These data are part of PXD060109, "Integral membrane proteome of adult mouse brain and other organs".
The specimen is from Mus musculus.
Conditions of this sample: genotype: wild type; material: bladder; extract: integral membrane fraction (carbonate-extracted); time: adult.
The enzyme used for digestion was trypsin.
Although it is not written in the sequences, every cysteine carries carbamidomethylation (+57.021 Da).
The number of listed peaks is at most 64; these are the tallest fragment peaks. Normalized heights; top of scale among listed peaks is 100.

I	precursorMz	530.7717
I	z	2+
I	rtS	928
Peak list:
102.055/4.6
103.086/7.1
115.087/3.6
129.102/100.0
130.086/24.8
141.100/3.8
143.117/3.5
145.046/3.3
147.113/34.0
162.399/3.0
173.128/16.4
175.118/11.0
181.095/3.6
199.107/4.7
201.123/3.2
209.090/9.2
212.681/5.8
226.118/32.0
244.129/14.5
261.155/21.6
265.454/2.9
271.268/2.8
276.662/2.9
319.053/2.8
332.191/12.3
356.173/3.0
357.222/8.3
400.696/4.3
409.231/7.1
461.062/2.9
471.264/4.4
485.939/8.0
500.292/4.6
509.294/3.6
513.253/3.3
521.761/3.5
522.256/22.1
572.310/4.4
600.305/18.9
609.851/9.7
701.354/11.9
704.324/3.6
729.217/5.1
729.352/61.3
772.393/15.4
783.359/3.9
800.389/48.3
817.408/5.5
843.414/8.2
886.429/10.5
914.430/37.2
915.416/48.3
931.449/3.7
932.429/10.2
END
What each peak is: y1 +K = 147.113 | y2 +N = 261.155 | y3 +A = 332.191 | y6 +NEE = 704.324 | b2 +SL = 201.123 | b3 +R = 357.222 | b4 +N = 471.264 | b5 +E = 600.305 | b6 +E = 729.352 | b7 +A = 800.389 | b7^2 = 400.696 | b8 +N = 914.430 | y1-H2O = 129.102 | y1-NH3 = 130.086 | y2-NH3 = 244.129 | b6-H2O^2 = 356.173 | b7-NH3 = 783.359 | a2 = 173.128 | a5 = 572.310 | a6 = 701.354 | a7 = 772.393 | a8 = 886.429 | prec-H2O^2 = 521.761 | prec-NH3^2 = 522.256 | immonium E = 102.055
Top hit: SLRNEEANK
Confidence: secure
Mods: none
Formula: C42H73N15O17
Share of listed intensity explained: 69%
Bond coverage: 7 of 8
Source protein: Aldehyde dehydrogenase, dimeric NADP-preferring (Aldh3a1, P47739)
Organism: Mus musculus
Neutral mass: 1059.529 Da